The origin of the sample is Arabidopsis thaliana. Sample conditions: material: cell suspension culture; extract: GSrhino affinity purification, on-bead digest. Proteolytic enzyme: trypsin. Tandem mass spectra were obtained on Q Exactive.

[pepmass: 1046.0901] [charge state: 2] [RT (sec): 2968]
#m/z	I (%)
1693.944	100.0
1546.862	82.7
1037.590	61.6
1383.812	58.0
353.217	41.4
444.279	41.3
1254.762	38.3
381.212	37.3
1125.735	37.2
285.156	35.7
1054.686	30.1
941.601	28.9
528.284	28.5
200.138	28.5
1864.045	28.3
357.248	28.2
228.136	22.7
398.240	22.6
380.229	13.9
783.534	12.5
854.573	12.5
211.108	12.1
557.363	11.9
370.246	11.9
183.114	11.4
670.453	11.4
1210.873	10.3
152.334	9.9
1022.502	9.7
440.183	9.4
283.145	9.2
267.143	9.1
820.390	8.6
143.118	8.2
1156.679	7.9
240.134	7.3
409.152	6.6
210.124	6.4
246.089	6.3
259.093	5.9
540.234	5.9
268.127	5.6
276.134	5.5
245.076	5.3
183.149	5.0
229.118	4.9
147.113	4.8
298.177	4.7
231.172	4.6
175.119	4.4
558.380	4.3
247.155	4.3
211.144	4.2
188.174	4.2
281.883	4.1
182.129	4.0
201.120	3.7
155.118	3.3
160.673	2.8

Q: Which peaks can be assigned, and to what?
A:
1693.944 → y15
1546.862 → y14
1037.590 → precursor-17^2
1383.812 → y13
444.279 → y4
1254.762 → y12
381.212 → b4-17
1125.735 → y11
285.156 → b3
1054.686 → y10
941.601 → y9
528.284 → b5-17
200.138 → a2
1864.045 → y17
357.248 → y3
228.136 → b2
398.240 → b4
380.229 → b4-18
783.534 → y7
854.573 → y8
211.108 → b2-17
557.363 → y5
370.246 → a4
670.453 → y6
440.183 → FYE internal
267.143 → b3-18
820.390 → b7-17
210.124 → b2-18
259.093 → EE internal
268.127 → b3-17
183.149 → PL-28 internal
147.113 → y1
298.177 → ISP internal
211.144 → PL internal

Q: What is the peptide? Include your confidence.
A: QVGIFYEEALSALIISPLK, probability 0.99

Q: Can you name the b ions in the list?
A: b2, b3 and b4.

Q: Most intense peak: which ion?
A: m/z 1693.944 represents y15, namely the last 15 residues (FYEEALSALIISPLK), charge 1+.

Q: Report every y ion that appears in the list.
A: y1, y3, y4, y5, y6, y7, y8, y9, y10, y11, y12, y13, y14, y15 and y17.

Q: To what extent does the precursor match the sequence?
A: Calculation gives m/z 1046.0904, hence an error of -0.3 ppm.